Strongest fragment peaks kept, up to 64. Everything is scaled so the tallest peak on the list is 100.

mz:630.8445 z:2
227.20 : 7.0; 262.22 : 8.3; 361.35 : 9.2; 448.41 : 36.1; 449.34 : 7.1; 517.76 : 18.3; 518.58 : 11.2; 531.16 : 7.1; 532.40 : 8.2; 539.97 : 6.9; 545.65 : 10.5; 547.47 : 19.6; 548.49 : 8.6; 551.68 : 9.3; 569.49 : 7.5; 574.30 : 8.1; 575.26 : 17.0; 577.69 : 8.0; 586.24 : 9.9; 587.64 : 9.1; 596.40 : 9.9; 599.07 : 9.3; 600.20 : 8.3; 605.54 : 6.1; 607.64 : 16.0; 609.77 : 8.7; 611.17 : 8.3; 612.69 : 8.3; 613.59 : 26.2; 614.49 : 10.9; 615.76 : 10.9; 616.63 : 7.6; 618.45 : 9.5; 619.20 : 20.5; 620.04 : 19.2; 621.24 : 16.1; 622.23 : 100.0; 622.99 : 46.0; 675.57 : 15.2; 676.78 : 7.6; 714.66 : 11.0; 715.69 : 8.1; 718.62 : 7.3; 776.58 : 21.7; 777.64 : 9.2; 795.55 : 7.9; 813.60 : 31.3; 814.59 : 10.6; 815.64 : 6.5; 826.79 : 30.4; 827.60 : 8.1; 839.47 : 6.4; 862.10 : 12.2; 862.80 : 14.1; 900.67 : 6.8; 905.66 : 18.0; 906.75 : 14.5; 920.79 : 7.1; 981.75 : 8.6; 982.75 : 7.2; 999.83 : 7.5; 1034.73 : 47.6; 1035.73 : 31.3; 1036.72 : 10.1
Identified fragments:
  262.22 y2
  361.35 y3
  448.41 y4
  547.47 y5
  675.57 y6
  776.58 y7
  905.66 y8
  1034.73 y9
  227.20 b2
  714.66 b6
  813.60 b7
  900.67 b8
  999.83 b9
  795.55 b7-H2O
  981.75 b9-H2O
  622.23 prec-H2O²⁺
  449.34 y4+i
  548.49 y5+i
  777.64 y7+i
  814.59 b7+i
  1035.73 y9+i
Best hit: LLEETQVSVSR [99%]
Modifications: none | Theoretical neutral mass: 1259.6721 Da | Error: +1.8 ppm | Backbone bonds with an ion: 8 of 10 | Precursor neutral mass: 1259.674 Da

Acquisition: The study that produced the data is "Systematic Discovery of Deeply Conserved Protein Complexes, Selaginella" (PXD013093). The sample was sourced from Selaginella moellendorffii. Enzyme: trypsin. The experiment used Orbitrap Fusion Lumos as its mass spectrometer. Fragment tolerance: 0.5 m/z.